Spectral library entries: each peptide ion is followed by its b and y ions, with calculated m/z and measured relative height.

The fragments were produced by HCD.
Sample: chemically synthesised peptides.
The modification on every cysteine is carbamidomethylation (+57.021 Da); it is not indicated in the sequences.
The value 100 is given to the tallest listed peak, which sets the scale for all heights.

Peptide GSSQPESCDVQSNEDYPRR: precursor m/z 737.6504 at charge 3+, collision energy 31
145.061   6 b2; 175.119   3 y1; 296.172   5 y4^2; 360.151   3 b4
582.773   1 y9^2; 591.336   13 y4; 632.307   6 y10^2; 689.821   4 y11^2
769.836   4 y12^2; 813.352   14 y13^2; 877.874   6 y14^2; 926.400   100 y15^2
1033.945   2 y17^2

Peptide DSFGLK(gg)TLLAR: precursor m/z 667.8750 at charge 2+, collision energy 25
175.119   15 y1; 203.066   7 b2; 246.156   33 y2; 350.135   5 b3
359.240   26 y3; 407.156   28 b4; 408.259   5 y6^2; 464.801   13 y7^2
472.324   16 y4; 493.311   47 y8^2; 520.240   18 b5; 566.846   100 y9^2
573.372   60 y5; 610.362   27 y10^2; 762.378   19 b6; 815.510   64 y6
863.426   5 b7; 928.594   15 y7; 976.510   9 b8; 985.615   53 y8
1089.594   12 b9; 1132.684   4 y9; 1160.631   7 b10

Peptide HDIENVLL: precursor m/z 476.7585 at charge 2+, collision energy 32
132.102   36 y1; 245.186   17 y2; 253.093   6 b2; 305.135   3 b5^2
366.177   8 b3; 495.220   7 b4; 609.263   73 b5; 708.331   100 b6
821.415   11 b7

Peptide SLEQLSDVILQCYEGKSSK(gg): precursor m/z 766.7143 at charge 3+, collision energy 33
201.123   87 b2; 261.156   14 y1; 330.166   23 b3; 458.225   19 b4
536.740   8 y8^2; 563.315   10 y4; 571.309   14 b5; 600.769   6 y9^2
620.336   57 y5; 657.311   10 y10^2; 749.379   49 y6; 773.368   13 b7
872.436   14 b8; 912.442   49 y7; 975.977   9 b17^2; 985.520   12 b9
1072.473   100 y8; 1200.531   60 y9; 1313.615   70 y10; 1426.699   19 y11

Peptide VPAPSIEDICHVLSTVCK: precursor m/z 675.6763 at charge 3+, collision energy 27
147.113   4 y1; 197.128   22 b2; 268.166   18 b3; 307.143   8 y2
472.255   3 y8^2; 507.260   2 y4; 552.270   1 y9^2; 594.292   8 y5
608.812   7 y10^2; 610.292   22 b11^2; 659.827   6 b12^2; 666.326   6 y11^2
707.376   15 y6; 716.369   3 b13^2; 730.847   6 y12^2; 787.389   7 y13^2
806.444   7 y7; 809.404   5 b8; 810.409   1 b15^2; 830.905   14 y14^2
879.432   100 y15^2; 914.950   41 y16^2; 922.488   1 b9; 943.503   5 y8
963.477   16 y17^2; 1082.519   4 b10; 1103.534   2 y9; 1460.687   1 y12

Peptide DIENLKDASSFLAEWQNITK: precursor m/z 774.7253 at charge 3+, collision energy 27
147.113   12 y1; 229.118   28 b2; 248.160   28 y2; 358.161   34 b3
361.245   5 y3; 475.287   27 y4; 495.256   6 y8^2; 551.798   12 y9^2
603.346   28 y5; 667.335   8 b12^2; 702.854   9 b13^2; 713.383   13 b6
789.425   67 y6; 899.447   6 b8; 918.468   63 y7; 983.007   13 y17^2
989.505   100 y8; 1047.529   20 y18^2; 1073.511   17 b10; 1102.589   32 y9
1220.579   22 b11; 1249.658   8 y10; 1333.663   8 b12